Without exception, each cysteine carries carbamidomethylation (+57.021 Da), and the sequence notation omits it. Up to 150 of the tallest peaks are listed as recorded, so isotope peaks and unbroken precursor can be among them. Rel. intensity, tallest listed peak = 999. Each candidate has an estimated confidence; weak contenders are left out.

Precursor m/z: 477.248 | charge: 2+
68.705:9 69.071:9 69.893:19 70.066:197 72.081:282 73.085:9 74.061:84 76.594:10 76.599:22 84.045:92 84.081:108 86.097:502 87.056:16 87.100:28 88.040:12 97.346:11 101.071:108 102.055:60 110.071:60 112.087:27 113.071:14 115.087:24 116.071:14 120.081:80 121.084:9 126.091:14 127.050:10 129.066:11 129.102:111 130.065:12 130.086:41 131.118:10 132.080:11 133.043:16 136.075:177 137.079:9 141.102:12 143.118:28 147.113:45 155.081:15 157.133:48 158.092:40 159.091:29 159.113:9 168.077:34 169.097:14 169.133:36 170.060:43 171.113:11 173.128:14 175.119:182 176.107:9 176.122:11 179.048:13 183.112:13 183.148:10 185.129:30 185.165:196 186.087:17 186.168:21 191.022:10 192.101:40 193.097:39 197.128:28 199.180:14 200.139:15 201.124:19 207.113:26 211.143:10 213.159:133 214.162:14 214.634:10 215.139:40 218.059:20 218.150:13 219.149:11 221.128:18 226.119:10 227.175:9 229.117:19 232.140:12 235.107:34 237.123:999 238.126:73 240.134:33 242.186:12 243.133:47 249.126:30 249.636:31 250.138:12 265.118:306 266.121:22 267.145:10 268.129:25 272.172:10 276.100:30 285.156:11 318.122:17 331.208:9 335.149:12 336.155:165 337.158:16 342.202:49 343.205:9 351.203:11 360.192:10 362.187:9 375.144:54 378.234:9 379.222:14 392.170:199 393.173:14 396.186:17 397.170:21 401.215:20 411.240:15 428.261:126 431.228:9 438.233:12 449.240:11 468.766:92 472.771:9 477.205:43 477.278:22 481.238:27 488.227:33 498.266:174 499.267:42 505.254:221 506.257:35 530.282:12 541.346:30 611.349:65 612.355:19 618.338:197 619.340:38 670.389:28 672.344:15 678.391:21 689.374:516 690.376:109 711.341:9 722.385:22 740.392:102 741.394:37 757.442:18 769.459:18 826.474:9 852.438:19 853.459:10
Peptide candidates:
1. TYALLGCR, confident
Chemical formula: C41H68N12O12S; Theoretical neutral mass: 952.4800 Da; Explained intensity: 54%; Backbone bonds with an ion: 7 of 7; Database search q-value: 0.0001; Protein: D-alanine--D-alanine ligase (ddl, Q2RJD5); Order not fixed by the main ion series: none
Marked peaks:
- 74.061: a1
- 86.097: imm. L/I
- 87.100: imm. L/I isotope
- 112.087: imm. R-NH3
- 133.043: imm. C(cam)
- 136.075: imm. Y
- 137.079: imm. Y isotope
- 143.118: internal LG-CO
- 157.133: internal AL-CO
- 158.092: y1-NH3
- 171.113: internal LG
- 175.119: y1
- 176.122: y1 isotope
- 185.129: internal AL
- 199.180: internal LL-CO
- 207.113: internal YA-CO
- 218.059: internal GC
- 227.175: internal LL
- 235.107: internal YA
- 237.123: a2
- 238.126: a2 isotope
- 265.118: b2
- 266.121: b2 isotope
- 318.122: y2-NH3
- 335.149: y2
- 336.155: b3
- 337.158: b3 isotope
- 375.144: y3-NH3
- 392.170: y3
- 393.173: y3 isotope
- 431.228: b4-H2O
- 449.240: b4
- 488.227: y4-NH3
- 505.254: y4
- 506.257: y4 isotope
- 618.338: y5
- 619.340: y5 isotope
- 672.344: y6-NH3
- 689.374: y6
- 690.376: y6 isotope
- 852.438: y7

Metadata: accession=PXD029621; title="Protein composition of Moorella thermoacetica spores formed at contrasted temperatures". Derived from Moorella thermoacetica ATCC 39073. Sample conditions: strain: ATCC 39073; material: spores; treatment: sporulation at 55 °C; medium: meat liver agar; extract: total spore protein extract. enzyme=trypsin. Fragmentation: HCD; instrument: Exactive Plus.